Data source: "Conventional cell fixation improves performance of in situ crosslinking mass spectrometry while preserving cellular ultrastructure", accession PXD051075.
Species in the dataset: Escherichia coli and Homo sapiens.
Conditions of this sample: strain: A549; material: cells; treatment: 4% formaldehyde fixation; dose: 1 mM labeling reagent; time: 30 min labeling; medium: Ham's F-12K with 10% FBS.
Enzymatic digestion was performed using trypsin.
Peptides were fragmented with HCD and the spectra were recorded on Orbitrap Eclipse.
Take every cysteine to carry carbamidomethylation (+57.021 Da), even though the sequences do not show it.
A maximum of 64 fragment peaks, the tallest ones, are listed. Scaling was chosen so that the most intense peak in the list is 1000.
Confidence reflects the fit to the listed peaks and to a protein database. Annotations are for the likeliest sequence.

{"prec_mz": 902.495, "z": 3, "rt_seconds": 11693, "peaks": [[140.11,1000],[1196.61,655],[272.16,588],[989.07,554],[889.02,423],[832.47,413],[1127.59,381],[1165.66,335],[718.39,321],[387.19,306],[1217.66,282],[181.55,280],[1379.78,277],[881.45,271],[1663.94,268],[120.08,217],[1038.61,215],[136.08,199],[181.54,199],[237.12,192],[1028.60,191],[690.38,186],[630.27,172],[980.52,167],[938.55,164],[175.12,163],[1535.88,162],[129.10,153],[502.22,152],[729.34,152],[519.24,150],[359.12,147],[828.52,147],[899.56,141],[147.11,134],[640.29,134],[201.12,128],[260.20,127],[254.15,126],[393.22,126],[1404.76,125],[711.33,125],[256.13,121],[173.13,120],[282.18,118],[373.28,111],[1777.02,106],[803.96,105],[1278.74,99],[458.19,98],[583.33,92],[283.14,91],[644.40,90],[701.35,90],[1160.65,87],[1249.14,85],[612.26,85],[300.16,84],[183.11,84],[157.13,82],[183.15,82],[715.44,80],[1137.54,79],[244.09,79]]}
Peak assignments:
147.11,y1
260.20,y2
373.28,y3
644.40,y6
715.44,y7
828.52,y8
899.56,y9
1028.60,y10
1165.66,y11
583.33,y11^2
1278.74,y12
1379.78,y13
1535.88,y15
803.96,y16^2
1663.94,y17
832.47,y17^2
1777.02,y18
889.02,y18^2
938.55,y19^2
989.07,y20^2
1038.61,y21^2
1217.66,y24^2
272.16,b2
387.19,b3
502.22,b4
630.27,b5
729.34,b6
129.10,y1-18
254.15,b2-18
612.26,b5-18
711.33,b6-18
701.35,a6
173.13,int. VT-28
183.11,int. VT-18
201.12,int. VT
244.09,int. DQ
300.16,int. K[Propionyl]D
359.12,int. DDQ
458.19,int. DDQV
Proposed peptide: SK[Propionyl]DDQVTVIGAGVTLHEALAAAELLK, 90%
Theoretical neutral mass: 2704.4647 Da; Backbone bonds with an ion: 21 of 25; From protein: Transketolase (TKT, P29401); Residues: 498-523